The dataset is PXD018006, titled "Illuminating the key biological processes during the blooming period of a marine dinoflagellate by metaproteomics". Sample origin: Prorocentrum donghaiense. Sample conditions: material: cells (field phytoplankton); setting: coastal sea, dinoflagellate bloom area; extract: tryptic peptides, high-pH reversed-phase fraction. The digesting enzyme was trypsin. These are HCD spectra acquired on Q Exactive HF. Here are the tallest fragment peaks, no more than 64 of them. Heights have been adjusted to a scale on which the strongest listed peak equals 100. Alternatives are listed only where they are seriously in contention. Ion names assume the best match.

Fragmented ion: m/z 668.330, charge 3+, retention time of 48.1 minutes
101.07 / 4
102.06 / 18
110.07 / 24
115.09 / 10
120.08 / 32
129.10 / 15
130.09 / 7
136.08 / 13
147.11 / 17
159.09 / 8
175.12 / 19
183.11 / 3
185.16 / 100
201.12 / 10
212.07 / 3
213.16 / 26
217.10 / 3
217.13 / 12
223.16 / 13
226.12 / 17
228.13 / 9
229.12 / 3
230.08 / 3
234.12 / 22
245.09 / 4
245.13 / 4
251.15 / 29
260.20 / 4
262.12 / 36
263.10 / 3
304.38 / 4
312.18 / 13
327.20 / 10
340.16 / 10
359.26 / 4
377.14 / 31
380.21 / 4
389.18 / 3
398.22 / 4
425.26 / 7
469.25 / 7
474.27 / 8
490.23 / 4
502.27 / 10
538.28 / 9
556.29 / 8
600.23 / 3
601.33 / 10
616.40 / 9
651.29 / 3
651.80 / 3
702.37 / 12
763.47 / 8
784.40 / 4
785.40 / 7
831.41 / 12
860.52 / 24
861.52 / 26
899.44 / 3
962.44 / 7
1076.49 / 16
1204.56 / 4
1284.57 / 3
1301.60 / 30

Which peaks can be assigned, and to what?
immonium Q: 101.07
immonium E: 102.06
immonium H: 110.07
immonium F: 120.08
immonium Y: 136.08
y1: 175.12
a2: 185.16
internal DL-CO: 201.12
b2: 213.16
internal LH-CO: 223.16
internal PQ: 226.12
internal IN: 228.13
internal DL: 229.12
internal NF-CO: 234.12
internal LH: 251.15
internal NF: 262.12
y2: 312.18
b3: 327.20
internal PQN: 340.16
internal NFD: 377.14
y3: 425.26
b4: 474.27
internal INFD: 490.23
y5: 702.37
y6: 831.41
y7: 962.44
y8: 1076.49
y9: 1204.56
y10-NH3: 1284.57
b11: 1301.60

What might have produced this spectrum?
- VINFDLPQNMENYLHR: 99%

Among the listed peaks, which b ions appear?
b2, b3, b4 and b11.

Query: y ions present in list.
y1, y2, y3, y5, y6, y7, y8 and y9.

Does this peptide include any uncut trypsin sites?
There are none.

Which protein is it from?
RNA helicase (PCOR1329_LOCUS36943, A0ABN9TB50, Prorocentrum cordatum), residues 329 to 344 (other genes whose proteins hold it: 3).